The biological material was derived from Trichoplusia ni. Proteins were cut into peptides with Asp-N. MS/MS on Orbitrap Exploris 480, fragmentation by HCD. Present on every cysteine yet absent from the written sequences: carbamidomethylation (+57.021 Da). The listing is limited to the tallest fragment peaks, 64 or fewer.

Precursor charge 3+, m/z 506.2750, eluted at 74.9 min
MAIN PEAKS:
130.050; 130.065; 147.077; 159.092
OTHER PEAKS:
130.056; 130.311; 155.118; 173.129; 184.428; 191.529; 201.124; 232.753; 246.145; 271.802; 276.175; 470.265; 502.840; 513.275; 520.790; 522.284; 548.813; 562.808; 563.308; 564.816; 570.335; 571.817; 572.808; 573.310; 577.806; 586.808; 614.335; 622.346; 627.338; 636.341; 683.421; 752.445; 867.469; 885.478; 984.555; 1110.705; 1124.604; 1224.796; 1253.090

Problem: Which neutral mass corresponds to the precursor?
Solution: Computed: 1515.803 Da. Method: (m/z − 1.00728) × 3.

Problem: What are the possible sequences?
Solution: DRLGKISDWTVVQ
Reliability: very strong
Alternatives: none close

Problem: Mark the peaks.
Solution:
130.050	y1-NH3+
147.077	y1+
159.092	imm(W)
173.129	internal-IS-CO
201.124	internal-IS
246.145	y2+
570.335	b5+
577.806	b10-H2O++
586.808	b10++
614.335	y5-H2O+
627.338	b11-H2O++
636.341	b11++
683.421	b6+
752.445	b7-H2O+
867.469	b8-H2O+
885.478	b8+

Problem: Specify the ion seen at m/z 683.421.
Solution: The annotation at m/z 683.421 is b6+, which stands for the first 6 residues (DRLGKI), charge 1+.

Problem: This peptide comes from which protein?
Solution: Eukaryotic translation initiation factor 3 subunit D (LOC113492047, A0A7E5VA16), residues 47 to 59.

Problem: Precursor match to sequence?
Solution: Theoretical m/z = 506.2755, thus error = -0.9 ppm.

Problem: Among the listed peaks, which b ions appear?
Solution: b5, b6, b8, b10 and b11.